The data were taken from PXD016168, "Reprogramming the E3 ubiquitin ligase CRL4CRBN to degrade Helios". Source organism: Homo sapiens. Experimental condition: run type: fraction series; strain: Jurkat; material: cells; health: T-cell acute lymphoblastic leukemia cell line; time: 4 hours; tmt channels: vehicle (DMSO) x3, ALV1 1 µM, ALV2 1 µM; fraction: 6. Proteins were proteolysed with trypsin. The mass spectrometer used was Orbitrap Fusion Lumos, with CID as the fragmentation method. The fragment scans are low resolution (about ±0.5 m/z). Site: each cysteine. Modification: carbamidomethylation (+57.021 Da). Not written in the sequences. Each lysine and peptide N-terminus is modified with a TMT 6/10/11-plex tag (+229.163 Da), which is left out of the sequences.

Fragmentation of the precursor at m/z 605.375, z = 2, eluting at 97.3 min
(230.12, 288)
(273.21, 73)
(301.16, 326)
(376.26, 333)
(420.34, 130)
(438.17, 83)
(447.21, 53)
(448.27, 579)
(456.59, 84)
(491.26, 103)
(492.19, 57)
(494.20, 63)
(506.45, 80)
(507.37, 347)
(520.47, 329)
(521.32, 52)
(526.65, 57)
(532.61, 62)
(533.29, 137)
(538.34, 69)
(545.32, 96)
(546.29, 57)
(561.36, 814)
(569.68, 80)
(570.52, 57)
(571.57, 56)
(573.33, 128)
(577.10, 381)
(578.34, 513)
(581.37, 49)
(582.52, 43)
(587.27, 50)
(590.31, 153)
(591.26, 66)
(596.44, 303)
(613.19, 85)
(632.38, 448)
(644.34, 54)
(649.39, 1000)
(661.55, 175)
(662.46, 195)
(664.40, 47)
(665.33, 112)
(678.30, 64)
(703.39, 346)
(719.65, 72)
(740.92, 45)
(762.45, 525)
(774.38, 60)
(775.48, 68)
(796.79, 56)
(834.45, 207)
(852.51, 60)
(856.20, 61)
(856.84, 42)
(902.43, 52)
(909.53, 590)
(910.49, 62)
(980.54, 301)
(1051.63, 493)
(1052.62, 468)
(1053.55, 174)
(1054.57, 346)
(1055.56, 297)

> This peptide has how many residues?
Its length is 7 residues.

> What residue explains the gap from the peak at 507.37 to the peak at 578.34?
The difference is 70.97, which corresponds to alanine (A), residue mass 71.04.

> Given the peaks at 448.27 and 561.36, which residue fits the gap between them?
The separation is 113.09, consistent with leucine or isoleucine (L/I) at residue mass 113.08.

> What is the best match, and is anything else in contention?
AFIAAMK
Confidence: high
Alternative assignments: none close

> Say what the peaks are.
273.21 = a1 | 301.16 = b1 | 376.26 = y1 | 420.34 = a2 | 448.27 = b2 | 507.37 = y2 | 533.29 = a3 | 561.36 = b3 | 578.34 = y3 | 596.44 = parent-H2O++ | 632.38 = b4 | 649.39 = y4 | 703.39 = b5 | 762.45 = y5 | 834.45 = b6 | 909.53 = y6 | 910.49 = y6 isotope